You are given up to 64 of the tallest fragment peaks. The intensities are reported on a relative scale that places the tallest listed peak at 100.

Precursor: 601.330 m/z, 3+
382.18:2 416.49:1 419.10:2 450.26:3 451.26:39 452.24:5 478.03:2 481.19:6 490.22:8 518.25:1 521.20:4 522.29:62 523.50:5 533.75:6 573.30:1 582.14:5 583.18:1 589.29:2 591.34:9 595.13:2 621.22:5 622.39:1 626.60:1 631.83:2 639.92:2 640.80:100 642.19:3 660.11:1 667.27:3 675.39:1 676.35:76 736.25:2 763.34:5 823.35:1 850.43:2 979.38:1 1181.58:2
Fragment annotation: 451.26 [y1]; 522.29 [y2]; 763.34 [b6]; 382.18 [b6 2+]; 850.43 [b7]; 490.22 [b8 2+]; 533.75 [b9 2+]; 640.80 [b11 2+]; 676.35 [b12 2+]; 481.19 [b8-H2O 2+]; 631.83 [b11-H2O 2+]; 667.27 [b12-H2O 2+]; 591.34 [b10 2+ or y9 2+]; 452.24 [y1 13C]
Hits:
* [+304.2054]-SASAAASESDVAK[+304.2054] [99%]
Mods: an iTRAQ 8-plex tag on the N-terminus and an iTRAQ 8-plex tag on K13; Elemental formula: C61[13C]14H128N20[15N]2O28; Bonds covered: 6 of 12; Protein's organism: Saccharomyces cerevisiae; Peptide ends: one end was not made by the enzyme

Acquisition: Source species: Saccharomyces cerevisiae. Proteolysis: trypsin. Method used for fragmentation: CID. Expect fragment mass errors of up to 0.5 m/z.